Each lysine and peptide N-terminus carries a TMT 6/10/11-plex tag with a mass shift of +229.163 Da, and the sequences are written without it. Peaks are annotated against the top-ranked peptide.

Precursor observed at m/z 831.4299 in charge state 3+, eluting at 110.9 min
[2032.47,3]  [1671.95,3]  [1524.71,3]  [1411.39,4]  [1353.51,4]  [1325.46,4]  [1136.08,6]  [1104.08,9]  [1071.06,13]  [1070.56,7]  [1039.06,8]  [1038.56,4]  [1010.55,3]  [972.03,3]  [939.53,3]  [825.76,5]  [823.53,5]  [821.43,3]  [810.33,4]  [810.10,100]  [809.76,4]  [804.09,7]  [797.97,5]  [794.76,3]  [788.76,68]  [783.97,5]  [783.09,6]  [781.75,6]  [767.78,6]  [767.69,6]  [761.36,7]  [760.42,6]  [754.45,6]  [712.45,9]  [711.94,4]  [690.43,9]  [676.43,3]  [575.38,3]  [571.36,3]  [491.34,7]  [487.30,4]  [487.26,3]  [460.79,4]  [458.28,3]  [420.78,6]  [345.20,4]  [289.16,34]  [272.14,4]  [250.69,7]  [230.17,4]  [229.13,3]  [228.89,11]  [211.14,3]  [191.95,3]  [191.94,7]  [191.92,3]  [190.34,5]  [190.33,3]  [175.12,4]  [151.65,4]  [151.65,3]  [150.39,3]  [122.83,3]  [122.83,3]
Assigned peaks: y1 175.12; y2 289.16; b1 345.20; b2 458.28; b3 571.36; b5++ 420.78; b8++ 575.38; b10++ 690.43; b11++ 754.45; b12++ 797.97; y2-NH3 272.14; b5-NH3 823.53; b6-NH3++ 460.79; precursor-CH4SO+++ 810.10; precursor-NH3+++ 825.76; intact tag 230.17
Candidate sequences:
1) DIILRPIVTEQSM(+15.99)AEM(+15.99)DNR [0.99]
Molecular formula: C101[13C]4H179N28[15N]O36S2; Precursor neutral mass: 2491.268 Da

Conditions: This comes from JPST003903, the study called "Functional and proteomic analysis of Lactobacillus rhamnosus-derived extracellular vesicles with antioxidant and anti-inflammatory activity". Sample: Lacticaseibacillus rhamnosus. Experimental condition: strain: BS-Pro-8 (KCTC 15876BP); material: bacterial vesicles (extracellular vesicles and cell-derived vesicles, pooled); method: TMT 6-plex, nano-LC C18, Orbitrap Exploris 480; tmt channels: extracellular vesicles and cell-derived vesicles. The proteins were cleaved with trypsin. Note that fragmentation was by HCD.